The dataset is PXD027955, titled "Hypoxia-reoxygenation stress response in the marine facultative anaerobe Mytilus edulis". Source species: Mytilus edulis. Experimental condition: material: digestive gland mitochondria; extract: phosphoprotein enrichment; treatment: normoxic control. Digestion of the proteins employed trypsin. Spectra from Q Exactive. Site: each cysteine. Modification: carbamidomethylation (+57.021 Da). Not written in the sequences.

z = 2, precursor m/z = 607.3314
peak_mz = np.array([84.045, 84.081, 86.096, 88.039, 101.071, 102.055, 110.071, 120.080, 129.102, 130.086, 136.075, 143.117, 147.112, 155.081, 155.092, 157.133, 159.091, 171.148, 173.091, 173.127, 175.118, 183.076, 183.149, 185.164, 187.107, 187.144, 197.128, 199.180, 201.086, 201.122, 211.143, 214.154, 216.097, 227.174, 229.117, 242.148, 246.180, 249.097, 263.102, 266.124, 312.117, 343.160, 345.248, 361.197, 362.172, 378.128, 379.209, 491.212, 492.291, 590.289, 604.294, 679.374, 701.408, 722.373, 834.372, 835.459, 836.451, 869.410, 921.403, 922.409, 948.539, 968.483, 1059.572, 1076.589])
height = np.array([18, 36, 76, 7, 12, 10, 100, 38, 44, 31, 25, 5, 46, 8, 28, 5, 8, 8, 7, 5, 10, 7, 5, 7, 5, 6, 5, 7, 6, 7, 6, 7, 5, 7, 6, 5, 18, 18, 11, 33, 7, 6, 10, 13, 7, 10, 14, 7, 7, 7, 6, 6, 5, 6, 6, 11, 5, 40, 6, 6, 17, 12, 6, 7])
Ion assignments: imm Q-NH3 at 84.05, imm K-NH3 at 84.08, imm L/I at 86.10, imm D at 88.04, imm Q at 101.07, imm H at 110.07, imm F at 120.08, y(1)-H2O at 129.10, y(1)-NH3 at 130.09, y(1) at 147.11, IL-CO internal at 199.18, LD-CO internal at 201.12, QI-CO internal at 214.15, IL internal at 227.17, LD internal at 229.12, QI internal at 242.15, y(2) at 246.18, b(2)-NH3 at 249.10, DF internal at 263.10, b(2) at 266.12, y(3) at 345.25, b(3)-H2O at 361.20, FDV internal at 362.17, DFD internal at 378.13, b(3) at 379.21, LDFD internal at 491.21, b(4) at 492.29, b(5)-NH3 at 590.29, y(6) at 722.37, y(7) at 835.46, b(7) at 869.41, y(8) at 948.54, b(8) at 968.48, y(9)-NH3 at 1059.57, y(9) at 1076.59
First choice: HQILDFDVVK
Confidence: 0.99
Mods: none
Calculated monoisotopic mass: 1212.6503 Da
Precursor mass error: -1.7 ppm
Organism: Mytilus edulis
Order taken from the database: D5-D7